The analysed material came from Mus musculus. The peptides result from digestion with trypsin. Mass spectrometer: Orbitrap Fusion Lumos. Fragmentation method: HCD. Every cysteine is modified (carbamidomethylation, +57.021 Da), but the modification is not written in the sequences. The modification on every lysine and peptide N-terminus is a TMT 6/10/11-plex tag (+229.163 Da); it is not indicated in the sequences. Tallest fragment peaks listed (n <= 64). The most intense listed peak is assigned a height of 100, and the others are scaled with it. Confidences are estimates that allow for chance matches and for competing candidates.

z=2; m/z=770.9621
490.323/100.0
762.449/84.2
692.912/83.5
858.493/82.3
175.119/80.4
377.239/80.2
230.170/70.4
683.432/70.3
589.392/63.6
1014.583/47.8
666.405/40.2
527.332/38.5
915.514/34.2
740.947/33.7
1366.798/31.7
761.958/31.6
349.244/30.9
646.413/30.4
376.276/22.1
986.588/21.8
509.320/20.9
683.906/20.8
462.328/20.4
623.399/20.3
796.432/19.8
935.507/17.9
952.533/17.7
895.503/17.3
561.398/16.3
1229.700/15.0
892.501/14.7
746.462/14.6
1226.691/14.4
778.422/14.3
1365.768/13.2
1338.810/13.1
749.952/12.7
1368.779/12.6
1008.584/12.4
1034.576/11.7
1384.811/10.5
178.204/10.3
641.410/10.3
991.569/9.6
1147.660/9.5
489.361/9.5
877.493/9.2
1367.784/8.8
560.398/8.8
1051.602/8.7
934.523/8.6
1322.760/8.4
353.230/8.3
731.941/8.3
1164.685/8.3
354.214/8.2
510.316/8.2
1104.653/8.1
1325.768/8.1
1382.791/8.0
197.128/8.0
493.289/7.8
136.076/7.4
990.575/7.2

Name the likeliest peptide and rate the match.
FLVGPDGVPVRR, probability 99%

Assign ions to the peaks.
y1	175.119
y6	683.432
y8	895.503
y9	952.533
y10	1051.602
y11	1164.685
b1	377.239
b2	490.323
b3	589.392
b4	646.413
b6	858.493
b7	915.514
b8	1014.583
b11	1366.798
b11++	683.906
y4-NH3	510.316
y6-NH3	666.405
y8-H2O	877.493
y9-H2O	934.523
y9-NH3	935.507
y10-NH3	1034.576
y11-NH3	1147.660
a1	349.244
a2	462.328
a3	561.398
a8	986.588
a11	1338.810
p-H2O++	761.958
p-NH3++	762.449
internal VP	197.128
internal PVR	353.230
tag ion	230.170

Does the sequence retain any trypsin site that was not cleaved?
Uncut after R11; total 1.

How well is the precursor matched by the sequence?
Theoretical m/z = 770.9617, thus error = +0.5 ppm.

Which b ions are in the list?
b1, b2, b3, b4, b6, b7, b8 and b11.